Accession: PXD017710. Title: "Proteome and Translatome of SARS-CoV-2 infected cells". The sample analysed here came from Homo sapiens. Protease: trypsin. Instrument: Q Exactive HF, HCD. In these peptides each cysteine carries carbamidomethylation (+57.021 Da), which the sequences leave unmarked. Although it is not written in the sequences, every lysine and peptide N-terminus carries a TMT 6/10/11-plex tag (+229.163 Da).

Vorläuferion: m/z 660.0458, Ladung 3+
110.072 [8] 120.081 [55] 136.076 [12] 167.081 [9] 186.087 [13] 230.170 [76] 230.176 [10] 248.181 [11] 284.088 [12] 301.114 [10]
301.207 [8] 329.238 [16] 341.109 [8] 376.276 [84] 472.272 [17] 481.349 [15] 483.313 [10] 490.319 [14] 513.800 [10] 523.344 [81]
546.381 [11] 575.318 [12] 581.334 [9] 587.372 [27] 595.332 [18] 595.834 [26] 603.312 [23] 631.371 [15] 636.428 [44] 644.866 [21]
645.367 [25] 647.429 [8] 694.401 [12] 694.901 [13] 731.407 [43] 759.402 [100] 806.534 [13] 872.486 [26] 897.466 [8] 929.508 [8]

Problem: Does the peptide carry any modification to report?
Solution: No, none to report.

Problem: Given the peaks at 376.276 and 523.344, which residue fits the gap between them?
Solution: The residue matching the gap of 147.068 is phenylalanine (F), residue mass 147.068.

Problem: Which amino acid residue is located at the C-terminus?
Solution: Lysine, written K.

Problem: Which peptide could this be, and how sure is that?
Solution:
1. ANGMGVIGQDGLLFK - very strong, 99%

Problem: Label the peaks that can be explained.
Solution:
y1: 376.276
y2: 523.344
y3: 636.428
y5: 806.534
b1: 301.207
b3: 472.272
b4: 603.312
b6: 759.402
b7: 872.486
b8: 929.508
a4: 575.318
a6: 731.407
internal GQ: 186.087
internal GQD: 301.114
F immonium: 120.081
cleaved tag: 230.170

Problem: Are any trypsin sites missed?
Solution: No site was missed.

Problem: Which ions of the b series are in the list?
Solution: b1, b3, b4, b6, b7 and b8.